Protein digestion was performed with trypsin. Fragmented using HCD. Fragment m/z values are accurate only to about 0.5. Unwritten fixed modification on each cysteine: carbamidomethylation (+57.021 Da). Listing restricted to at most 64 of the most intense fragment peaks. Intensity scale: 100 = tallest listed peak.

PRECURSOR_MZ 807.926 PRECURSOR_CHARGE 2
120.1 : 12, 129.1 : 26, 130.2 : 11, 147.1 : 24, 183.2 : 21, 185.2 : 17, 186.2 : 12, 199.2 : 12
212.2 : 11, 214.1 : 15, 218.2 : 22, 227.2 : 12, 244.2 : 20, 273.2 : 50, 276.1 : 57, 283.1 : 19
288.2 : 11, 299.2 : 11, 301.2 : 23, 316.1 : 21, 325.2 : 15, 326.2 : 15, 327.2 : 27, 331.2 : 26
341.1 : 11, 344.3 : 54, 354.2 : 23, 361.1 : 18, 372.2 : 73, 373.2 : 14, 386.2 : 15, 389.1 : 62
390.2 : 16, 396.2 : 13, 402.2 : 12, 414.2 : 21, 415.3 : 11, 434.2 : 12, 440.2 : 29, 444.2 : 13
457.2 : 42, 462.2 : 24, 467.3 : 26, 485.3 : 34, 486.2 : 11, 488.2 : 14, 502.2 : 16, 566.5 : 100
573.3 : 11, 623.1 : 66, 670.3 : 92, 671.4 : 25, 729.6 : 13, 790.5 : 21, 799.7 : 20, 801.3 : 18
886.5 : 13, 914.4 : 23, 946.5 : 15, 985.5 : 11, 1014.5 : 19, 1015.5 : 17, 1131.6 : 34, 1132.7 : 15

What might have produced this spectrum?
CDILVQEELLASPK (firm)

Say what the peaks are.
147.1 (y1 +K), 244.2 (y2 +P), 331.2 (y3 +S), 402.2 (y4 +A), 886.5 (y8), 1014.5 (y9 +Q), 670.3 (y12^2 +ILV), 276.1 (b2 +CD), 389.1 (b3 +I), 502.2 (b4 +L), 729.6 (b6 +VQ), 129.1 (y1-18), 227.2 (y2-17), 361.1 (a3), 573.3 (a5), 390.2 (b3 M+1)

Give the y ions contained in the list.
y1, y2, y3, y4, y8, y9 and y12.

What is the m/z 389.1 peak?
The ion at m/z 389.1 is b3, corresponding to the first 3 residues (CDI), charge 1+.